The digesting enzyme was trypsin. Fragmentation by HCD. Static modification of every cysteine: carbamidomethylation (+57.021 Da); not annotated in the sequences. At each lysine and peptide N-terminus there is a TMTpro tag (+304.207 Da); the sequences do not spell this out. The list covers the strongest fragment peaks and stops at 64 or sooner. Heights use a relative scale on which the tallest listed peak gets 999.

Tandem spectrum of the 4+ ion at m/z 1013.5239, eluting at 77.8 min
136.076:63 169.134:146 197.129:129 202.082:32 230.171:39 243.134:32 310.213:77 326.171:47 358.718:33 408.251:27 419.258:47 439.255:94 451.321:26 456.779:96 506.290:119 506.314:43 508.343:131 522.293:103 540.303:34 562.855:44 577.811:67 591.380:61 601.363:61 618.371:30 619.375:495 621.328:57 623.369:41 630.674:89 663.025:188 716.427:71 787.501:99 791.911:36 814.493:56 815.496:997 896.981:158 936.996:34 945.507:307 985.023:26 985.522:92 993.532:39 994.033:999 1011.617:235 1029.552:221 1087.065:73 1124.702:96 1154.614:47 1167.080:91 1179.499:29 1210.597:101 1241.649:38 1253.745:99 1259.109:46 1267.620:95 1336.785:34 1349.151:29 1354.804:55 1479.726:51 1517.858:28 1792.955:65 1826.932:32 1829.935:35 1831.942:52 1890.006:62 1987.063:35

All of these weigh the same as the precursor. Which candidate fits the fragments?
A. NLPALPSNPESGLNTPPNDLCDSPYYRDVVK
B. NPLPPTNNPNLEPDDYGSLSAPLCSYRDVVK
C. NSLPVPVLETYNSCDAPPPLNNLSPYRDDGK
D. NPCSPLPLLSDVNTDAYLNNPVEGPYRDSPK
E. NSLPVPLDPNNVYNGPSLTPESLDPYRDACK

C, NSLPVPVLETYNSCDAPPPLNNLSPYRDDGK.

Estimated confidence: firm
Fragment assignments: 994.033 = y15 2+, 815.496 = b5, 619.375 = b3, 945.507 = y14 2+, 1011.617 = b7, 1029.552 = y16 2+, 663.025 = y15 3+, 896.981 = y13 2+, 169.134 = PV-CO internal, 508.343 = y2, 197.129 = PV internal, 506.290 = b2, 1210.597 = y19 2+, 787.501 = a5, 1253.745 = b9, 1124.702 = b8, 1267.620 = y20 2+, 439.255 = PVLE internal, 985.522 = y15-NH3 2+, 1167.080 = y18 2+, 630.674 = y14 3+, 310.213 = LPV internal, 1087.065 = y17 2+, 716.427 = b4, 577.811 = y7 2+, 1792.955 = y13, 136.076 = immonium Y, 1890.006 = y14, 591.380 = a3, 601.363 = b3-H2O, 621.328 = y8 2+, 1354.804 = b10, 1154.614 = y7, 419.258 = b1, 1259.109 = y20-NH3 2+, 623.369 = y3, 1241.649 = y8, 791.911 = y11 2+, 1987.063 = y15, 540.303 = PVLET internal, 1336.785 = b10-H2O, 936.996 = y14-NH3 2+, 202.082 = NS internal, 243.134 = LE internal, 1349.151 = y21 2+, 1517.858 = b11, 451.321 = y1, 985.023 = y15-H2O 2+